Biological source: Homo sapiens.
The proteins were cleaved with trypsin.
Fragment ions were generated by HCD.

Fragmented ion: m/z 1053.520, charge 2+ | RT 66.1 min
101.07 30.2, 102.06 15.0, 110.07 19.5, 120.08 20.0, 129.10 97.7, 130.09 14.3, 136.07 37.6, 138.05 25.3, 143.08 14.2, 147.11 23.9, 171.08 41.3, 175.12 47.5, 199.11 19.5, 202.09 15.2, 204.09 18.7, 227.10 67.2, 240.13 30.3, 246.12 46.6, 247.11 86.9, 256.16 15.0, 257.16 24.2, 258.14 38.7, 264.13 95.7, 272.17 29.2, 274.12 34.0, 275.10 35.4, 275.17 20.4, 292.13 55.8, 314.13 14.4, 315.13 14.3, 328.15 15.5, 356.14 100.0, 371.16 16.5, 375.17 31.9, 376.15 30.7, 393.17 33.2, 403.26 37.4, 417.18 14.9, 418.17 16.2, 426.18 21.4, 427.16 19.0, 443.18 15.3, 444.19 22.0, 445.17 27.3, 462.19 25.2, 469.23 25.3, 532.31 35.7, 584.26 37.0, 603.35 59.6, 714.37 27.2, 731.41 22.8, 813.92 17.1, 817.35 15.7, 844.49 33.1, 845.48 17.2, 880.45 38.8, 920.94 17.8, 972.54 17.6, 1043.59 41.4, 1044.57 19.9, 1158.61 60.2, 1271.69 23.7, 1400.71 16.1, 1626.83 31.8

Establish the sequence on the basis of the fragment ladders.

The 2+ precursor at m/z 1053.520 corresponds to a neutral mass of 2105.025 Da.

y series, C-terminal end first, starting from the mass of water plus a proton (19.018):
y1 147.11: +128.09 = K
y2 275.17: +128.06 = Q
y3 403.26: +128.09 = K
y4 532.31: +129.05 = E
y5 603.35: +71.04 = A
y6 731.41: +128.06 = Q
y7 844.49: +113.08 = L/I
y8 972.54: +128.05 = Q
y9 1043.59: +71.05 = A
y10 1158.61: +115.02 = D
y11 1271.69: +113.08 = L/I
y? 1626.83: +355.14 = a gap (residues unknown)
MH+ exceeds the last y ion by 479.20, corresponding to a gap (residues unknown)

b ladder, read from the N-terminal end, beginning with a proton (1.007):
b2 292.13: +291.12 = possibly Q + Y
b3 393.17: +101.04 = T

Between the cleavages of b 393.17 and y 1626.83, by the precursor mass: 87.04 = S

Partial sequence: [291.12 Da]TS[355.14 Da]LDAQLQAEKQK. L is written for L/I.

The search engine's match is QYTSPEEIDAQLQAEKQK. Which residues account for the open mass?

Gap 291.12 -> QY (291.122)
Gap 355.14 -> PEE (355.138)
Whole peptide: calculated 2105.028 Da, measured 2105.025.

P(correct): 99%
Interpreted peaks: 101.07: a1, 102.06: immonium E, 129.10: y1-H2O, 130.09: y1-NH3, 136.07: immonium Y, 147.11: y1, 199.11: int(PE-CO), 227.10: int(PE), 257.16: y2-H2O, 258.14: y2-NH3, 264.13: a2, 274.12: b2-H2O, 275.10: b2-NH3, 275.17: y2, 292.13: b2, 314.13: int(SPE), 315.13: int(DAQ), 356.14: int(PEE), 375.17: b3-H2O, 376.15: b3-NH3, 393.17: b3, 403.26: y3, 443.18: int(SPEE), 462.19: b4-H2O, 532.31: y4, 584.26: int(PEEID), 603.35: y5, 714.37: y6-NH3, 731.41: y6, 813.92: y14++, 817.35: b7-H2O, 844.49: y7, 972.54: y8, 1043.59: y9, 1158.61: y10, 1271.69: y11, 1626.83: y14